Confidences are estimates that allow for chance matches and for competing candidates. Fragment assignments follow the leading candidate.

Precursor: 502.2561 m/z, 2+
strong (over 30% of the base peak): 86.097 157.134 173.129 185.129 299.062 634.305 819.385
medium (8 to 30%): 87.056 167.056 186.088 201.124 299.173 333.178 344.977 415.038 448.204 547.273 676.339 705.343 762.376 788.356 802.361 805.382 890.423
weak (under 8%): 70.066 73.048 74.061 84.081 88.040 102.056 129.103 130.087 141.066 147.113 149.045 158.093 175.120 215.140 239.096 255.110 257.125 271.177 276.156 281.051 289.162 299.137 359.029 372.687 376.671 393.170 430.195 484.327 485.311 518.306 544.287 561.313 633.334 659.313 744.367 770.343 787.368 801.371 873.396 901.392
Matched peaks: 147.113 [y1 +K]; 276.156 [y2 +E]; 333.178 [y3 +G]; 448.204 [y4 +D]; 547.273 [y5 +V]; 634.305 [y6 +S]; 705.343 [y7 +A]; 819.385 [y8 +N]; 890.423 [y9 +A]; 185.129 [b2 +LA]; 299.173 [b3 +N]; 129.103 [y1-18]; 130.087 [y1-17]; 430.195 [y4-18]; 801.371 [y8-18]; 802.361 [y8-17]; 873.396 [y9-17]; 157.134 [a2]; 271.177 [a3]; 158.093 [int. AN-28]; 186.088 [int. AN]; 257.125 [int. ANA]; 84.081 [K-17 immonium]; 86.097 [L/I immonium]; 87.056 [N immonium]; 88.040 [D immonium]; 102.056 [E immonium]
Possible sequences:
- LANASVDGEK | 0.99
Backbone bonds with an ion: 9 of 9
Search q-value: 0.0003
Source protein: Nitrate reductase molybdenum cofactor assembly chaperone NarJ (narJ, A0A7H8UGE3)
Protein's organism: Enterobacter cloacae
Residues whose order the peaks leave open: none

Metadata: The sample under study is from Enterobacter cloacae. Sample details: strain: ATCC 23355; material: cell lysate; extract: streptavidin enrichment of click-labelled proteins. Protease for the digest: trypsin. These spectra were measured on Q Exactive Plus. The software merged each recognised isotope cluster into one peak at charge 1.